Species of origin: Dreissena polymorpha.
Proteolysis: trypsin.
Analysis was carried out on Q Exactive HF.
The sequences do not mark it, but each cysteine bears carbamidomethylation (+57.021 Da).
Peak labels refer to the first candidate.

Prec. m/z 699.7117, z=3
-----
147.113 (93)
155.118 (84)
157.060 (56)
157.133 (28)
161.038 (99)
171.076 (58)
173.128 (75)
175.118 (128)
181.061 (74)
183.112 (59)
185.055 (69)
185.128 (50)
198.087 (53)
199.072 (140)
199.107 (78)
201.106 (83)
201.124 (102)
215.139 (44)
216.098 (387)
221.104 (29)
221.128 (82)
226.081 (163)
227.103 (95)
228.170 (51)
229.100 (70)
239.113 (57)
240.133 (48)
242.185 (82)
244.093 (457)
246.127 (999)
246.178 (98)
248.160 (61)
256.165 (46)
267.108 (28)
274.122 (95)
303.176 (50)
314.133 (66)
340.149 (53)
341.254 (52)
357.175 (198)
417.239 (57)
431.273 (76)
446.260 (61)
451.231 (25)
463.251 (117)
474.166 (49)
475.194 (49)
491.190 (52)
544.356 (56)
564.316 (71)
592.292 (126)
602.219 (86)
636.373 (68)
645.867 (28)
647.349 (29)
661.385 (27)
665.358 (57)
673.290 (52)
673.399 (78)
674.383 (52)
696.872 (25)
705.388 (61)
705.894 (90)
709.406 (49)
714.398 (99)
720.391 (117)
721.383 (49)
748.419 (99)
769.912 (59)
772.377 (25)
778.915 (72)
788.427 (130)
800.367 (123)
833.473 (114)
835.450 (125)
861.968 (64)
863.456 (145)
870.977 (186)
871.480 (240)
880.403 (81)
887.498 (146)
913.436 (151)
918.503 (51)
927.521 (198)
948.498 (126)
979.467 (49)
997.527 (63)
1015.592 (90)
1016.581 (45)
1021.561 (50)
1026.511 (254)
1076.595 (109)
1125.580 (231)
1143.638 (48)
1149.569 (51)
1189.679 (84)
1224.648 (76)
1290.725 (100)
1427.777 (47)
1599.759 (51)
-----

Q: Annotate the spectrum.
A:
* 147.113 = y1
* 216.098 = a2
* 226.081 = b2-H2O
* 244.093 = b2
* 248.160 = y2
* 340.149 = b3-NH3
* 357.175 = b3
* 417.239 = y7++
* 451.231 = internal ALEH
* 463.251 = y4
* 592.292 = y5
* 645.867 = y11++
* 705.388 = y12-H2O++
* 705.894 = y12-H2O++ 13C
* 714.398 = y12++
* 720.391 = y6
* 769.912 = y13-H2O++
* 778.915 = y13++
* 833.473 = y7
* 861.968 = y15-H2O++
* 870.977 = y15++
* 871.480 = y15++ 13C
* 927.521 = y16++
* 948.498 = y8
* 1076.595 = y9
* 1189.679 = y10
* 1290.725 = y11
* 1427.777 = y12

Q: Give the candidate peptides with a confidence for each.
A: NELALEHTLKDIKETNTK (99%)

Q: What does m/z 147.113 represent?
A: Identity of m/z 147.113: y1 - the last residue (K), charge 1+.